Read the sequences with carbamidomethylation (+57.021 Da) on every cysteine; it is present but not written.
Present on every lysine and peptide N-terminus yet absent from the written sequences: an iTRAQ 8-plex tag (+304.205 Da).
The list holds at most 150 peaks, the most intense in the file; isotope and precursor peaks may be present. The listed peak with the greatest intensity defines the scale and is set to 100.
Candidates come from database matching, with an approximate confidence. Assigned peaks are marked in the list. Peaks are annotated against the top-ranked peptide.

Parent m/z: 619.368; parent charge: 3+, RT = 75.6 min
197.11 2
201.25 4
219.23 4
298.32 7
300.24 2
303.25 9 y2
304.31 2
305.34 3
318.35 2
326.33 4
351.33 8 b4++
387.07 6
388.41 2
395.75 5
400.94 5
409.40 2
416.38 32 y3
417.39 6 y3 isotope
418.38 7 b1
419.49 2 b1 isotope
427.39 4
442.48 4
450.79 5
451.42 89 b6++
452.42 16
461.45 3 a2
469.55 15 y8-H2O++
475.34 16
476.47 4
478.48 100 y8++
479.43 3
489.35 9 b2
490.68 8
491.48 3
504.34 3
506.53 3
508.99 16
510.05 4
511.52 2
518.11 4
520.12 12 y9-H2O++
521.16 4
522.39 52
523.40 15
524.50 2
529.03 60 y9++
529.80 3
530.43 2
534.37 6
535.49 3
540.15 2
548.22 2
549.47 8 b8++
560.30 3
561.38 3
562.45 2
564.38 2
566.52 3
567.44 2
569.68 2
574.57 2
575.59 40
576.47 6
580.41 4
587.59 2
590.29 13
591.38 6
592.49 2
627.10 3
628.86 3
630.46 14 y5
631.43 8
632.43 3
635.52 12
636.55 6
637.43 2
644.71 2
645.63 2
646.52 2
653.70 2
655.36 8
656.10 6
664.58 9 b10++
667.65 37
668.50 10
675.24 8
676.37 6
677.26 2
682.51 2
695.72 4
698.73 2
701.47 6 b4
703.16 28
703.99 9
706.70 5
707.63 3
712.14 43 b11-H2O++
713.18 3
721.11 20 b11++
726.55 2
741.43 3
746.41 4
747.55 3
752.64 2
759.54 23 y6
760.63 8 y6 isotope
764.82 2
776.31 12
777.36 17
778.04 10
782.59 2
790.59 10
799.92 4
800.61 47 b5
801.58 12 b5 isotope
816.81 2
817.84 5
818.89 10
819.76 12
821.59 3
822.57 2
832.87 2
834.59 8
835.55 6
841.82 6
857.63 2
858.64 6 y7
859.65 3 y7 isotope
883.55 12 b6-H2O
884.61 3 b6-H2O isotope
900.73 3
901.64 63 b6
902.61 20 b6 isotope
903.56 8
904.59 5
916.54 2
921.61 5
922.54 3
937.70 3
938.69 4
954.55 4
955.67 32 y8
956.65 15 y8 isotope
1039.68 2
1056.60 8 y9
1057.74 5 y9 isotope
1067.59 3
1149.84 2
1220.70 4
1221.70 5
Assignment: LADPVTPVETILQR
How sure: 90%
Not ruled out: -
Calculated monoisotopic mass: 1855.0722 Da
Explained intensity: 51%
Backbone bonds with an ion: 11 of 13
Order not fixed by the main ion series: D3-P4, Q13-R14

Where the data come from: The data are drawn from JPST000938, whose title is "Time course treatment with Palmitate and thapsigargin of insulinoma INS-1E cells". Derived from Rattus rattus. Proteins digested, iTRAQ 8-plex labelled, pooled, fractionated by liquid chromatography (fractions each run separately), analysed by LC-MS/MS on LTQ Orbitrap Velos. Recorded for this sample: material: INS-1E insulinoma cells; strain: INS-1E. The proteins were cleaved with trypsin. MS/MS on LTQ Orbitrap Velos, fragmentation by CID. MS2 resolution: low (0.5 m/z tolerance).